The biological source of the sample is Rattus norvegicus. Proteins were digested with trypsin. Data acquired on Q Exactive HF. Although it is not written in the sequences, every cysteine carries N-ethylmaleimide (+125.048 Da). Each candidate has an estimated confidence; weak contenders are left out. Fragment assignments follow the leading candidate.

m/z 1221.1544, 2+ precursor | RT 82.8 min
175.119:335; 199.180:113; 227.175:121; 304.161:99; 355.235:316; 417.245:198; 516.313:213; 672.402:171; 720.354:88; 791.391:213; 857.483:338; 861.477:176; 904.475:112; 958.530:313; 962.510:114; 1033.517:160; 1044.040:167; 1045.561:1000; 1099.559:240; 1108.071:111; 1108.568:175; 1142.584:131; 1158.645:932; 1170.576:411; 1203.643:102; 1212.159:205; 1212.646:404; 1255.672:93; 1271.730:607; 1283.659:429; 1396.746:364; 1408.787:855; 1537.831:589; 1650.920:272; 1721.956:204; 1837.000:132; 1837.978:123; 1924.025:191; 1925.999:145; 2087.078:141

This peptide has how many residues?
It has 22 residues.

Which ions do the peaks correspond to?
y1+: 175.119
y2+: 304.161
y3+: 417.245
y4+: 516.313
y6+: 672.402
y8+: 857.483
y9+: 958.530
y10+: 1045.561
y11+: 1158.645
y12+: 1271.730
y13+: 1408.787
y14+: 1537.831
y15+: 1650.920
y16+: 1721.956
y16++: 861.477
y18+: 1924.025
y18++: 962.510
y19+: 2087.078
y19++: 1044.040
y20++: 1108.071
b2+: 227.175
b3+: 355.235
b6+: 720.354
b7+: 791.391
b8+: 904.475
b9+: 1033.517
b10+: 1170.576
b11+: 1283.659
b12+: 1396.746
b18+: 1925.999
y20-NH3++: 1099.559
a2+: 199.180
a10+: 1142.584
a11+: 1255.672
precursor-H2O++: 1212.159
precursor-NH3++: 1212.646
y20++ M+1: 1108.568

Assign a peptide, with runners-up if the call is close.
1. LLQYSDALEHLLSTGQGVVLER, probability 99%

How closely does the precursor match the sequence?
The m/z should be 1221.1554 in theory, so the error is -0.8 ppm.